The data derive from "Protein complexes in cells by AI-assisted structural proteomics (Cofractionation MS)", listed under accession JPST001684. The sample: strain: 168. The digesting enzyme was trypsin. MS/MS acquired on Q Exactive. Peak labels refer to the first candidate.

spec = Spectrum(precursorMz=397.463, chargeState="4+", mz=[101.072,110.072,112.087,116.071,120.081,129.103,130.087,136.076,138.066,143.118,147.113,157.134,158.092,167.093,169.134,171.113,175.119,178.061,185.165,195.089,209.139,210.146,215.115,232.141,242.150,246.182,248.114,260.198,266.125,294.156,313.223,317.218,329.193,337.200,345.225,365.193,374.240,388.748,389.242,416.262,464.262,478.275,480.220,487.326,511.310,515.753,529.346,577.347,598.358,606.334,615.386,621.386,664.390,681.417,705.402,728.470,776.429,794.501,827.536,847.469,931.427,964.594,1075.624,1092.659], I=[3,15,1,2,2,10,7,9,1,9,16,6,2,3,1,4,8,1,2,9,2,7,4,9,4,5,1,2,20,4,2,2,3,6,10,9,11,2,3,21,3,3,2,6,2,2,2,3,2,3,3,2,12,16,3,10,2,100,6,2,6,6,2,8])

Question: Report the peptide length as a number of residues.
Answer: 14 residues long.

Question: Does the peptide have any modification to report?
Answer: No modification to report.

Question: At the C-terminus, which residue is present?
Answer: Arginine, written R.

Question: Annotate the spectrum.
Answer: y1 = 175.119, y2 = 232.141, y3 = 345.225, y4 = 416.262, y5 = 529.346, b2 = 266.125, b8²⁺ = 480.220, y1-NH3 = 158.092, y2-NH3 = 215.115, b2-H2O = 248.114, int. AIG = 242.150, Q immonium = 101.072, H immonium = 110.072, R-NH3 immonium = 112.087, Y immonium = 136.076

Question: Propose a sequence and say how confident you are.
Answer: HQSKDEYAVIAIGR - 0.99

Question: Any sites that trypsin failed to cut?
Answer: Yes, 1; the enzyme did not cut after K4.